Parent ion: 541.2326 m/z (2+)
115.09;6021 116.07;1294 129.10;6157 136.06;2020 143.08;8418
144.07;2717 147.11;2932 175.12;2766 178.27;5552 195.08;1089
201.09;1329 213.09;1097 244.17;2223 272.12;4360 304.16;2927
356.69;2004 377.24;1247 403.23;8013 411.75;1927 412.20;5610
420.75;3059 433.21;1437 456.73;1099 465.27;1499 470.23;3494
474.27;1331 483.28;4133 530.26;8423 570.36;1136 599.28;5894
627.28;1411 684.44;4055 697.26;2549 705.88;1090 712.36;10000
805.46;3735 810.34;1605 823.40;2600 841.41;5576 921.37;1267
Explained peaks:
- 115.09: a2
- 143.08: b2
- 175.12: y1
- 201.09: internal-AE
- 272.12: b3
- 304.16: y2
- 356.69: y6-H3PO4++
- 433.21: y3
- 456.73: y8-H3PO4++
- 530.26: y4
- 599.28: y5-H3PO4
- 697.26: y5
- 712.36: y6-H3PO4
- 810.34: y6
- 841.41: y7-H3PO4
- 921.37: y7-H2O
Peptide matches:
1. AAELS(+79.97)PEER: 99%
Calculated monoisotopic mass: 1080.4489 Da
Precursor error: +1.6 ppm
Matched intensity: 49%
Bond coverage: 7 of 8
Precursor neutral mass: 1080.451 Da
Order not fixed by the main ion series: none

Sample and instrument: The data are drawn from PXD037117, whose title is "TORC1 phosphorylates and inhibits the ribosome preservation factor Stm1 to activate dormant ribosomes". The study's record names Saccharomyces cerevisiae and Homo sapiens. Recorded for this sample: extract: phosphopeptides (Fe(III)-IMAC enrichment). The mass spectrometer used for acquisition was Orbitrap Fusion Lumos.